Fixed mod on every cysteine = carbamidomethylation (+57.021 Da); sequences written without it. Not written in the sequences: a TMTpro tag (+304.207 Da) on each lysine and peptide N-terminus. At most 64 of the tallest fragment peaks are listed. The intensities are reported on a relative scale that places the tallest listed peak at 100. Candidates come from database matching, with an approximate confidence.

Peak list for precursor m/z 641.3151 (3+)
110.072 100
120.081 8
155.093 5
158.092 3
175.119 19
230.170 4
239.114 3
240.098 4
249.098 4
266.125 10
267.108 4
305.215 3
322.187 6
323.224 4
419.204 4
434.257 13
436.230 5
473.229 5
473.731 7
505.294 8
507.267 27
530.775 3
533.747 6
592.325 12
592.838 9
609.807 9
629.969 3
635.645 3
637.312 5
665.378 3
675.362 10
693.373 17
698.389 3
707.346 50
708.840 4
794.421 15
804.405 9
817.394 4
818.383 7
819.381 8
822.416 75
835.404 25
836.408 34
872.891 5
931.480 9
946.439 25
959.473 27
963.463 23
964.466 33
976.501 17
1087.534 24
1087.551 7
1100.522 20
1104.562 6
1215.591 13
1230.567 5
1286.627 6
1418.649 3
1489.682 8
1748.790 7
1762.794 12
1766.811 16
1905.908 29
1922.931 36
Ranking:
1. EASTEHQQAEANFR 99%
PTMs: only the fixed ones | Precursor mass error: -0.8 ppm | Share of listed intensity explained: 68% | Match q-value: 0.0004 | From protein: Ubiquinone biosynthesis O-methyltransferase, mitochondrial (COQ3, A0A9F2KU25) | Protein positions: 339-352 | Species: Python bivittatus | Observed mass: 1920.923 Da | Residues the ladder does not order: none
Interpreted peaks:
110.072 100 imm(H)
120.081 8 imm(F)
155.093 5 ?
158.092 3 y1-17
175.119 19 y1
230.170 4 ?
239.114 3 internal-EH-28
240.098 4 ?
249.098 4 internal-EH-18
266.125 10 internal-HQ
267.108 4 internal-EH
305.215 3 intact tag
322.187 6 y2
323.224 4 ?
419.204 4 y3-17
434.257 13 b1
436.230 5 y3
473.229 5 y8-18^2
473.731 7 ?
505.294 8 b2
507.267 27 y4
530.775 3 ?
533.747 6 ?
592.325 12 b3
592.838 9 ?
609.807 9 ?
629.969 3 ?
635.645 3 prec-17^3
637.312 5 ?
665.378 3 a4
675.362 10 b4-18
693.373 17 b4
698.389 3 ?
707.346 50 y6
708.840 4 ?
794.421 15 a5
804.405 9 b5-18
817.394 4 y7-18
818.383 7 y7-17
819.381 8 y7-17 iso1
822.416 75 b5
835.404 25 y7
836.408 34 ?
872.891 5 ?
931.480 9 a6
946.439 25 y8-17
959.473 27 b6
963.463 23 y8
964.466 33 ?
976.501 17 ?
1087.534 24 b7
1087.551 7 ?
1100.522 20 y9
1104.562 6 ?
1215.591 13 b8
1230.567 5 ?
1286.627 6 b9
1418.649 3 ?
1489.682 8 ?
1748.790 7 ?
1762.794 12 ?
1766.811 16 ?
1905.908 29 ?
1922.931 36 ?

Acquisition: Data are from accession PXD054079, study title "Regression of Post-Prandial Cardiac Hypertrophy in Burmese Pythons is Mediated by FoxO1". Sample origin: Python bivittatus. Conditions of this sample: material: heart ventricle tissue; mixed: pooled feeding timepoints (TMT multiplex). Protease used: trypsin. Measured on Q Exactive HF-X. Fragments with a clear isotope pattern were recalculated as singly charged ions.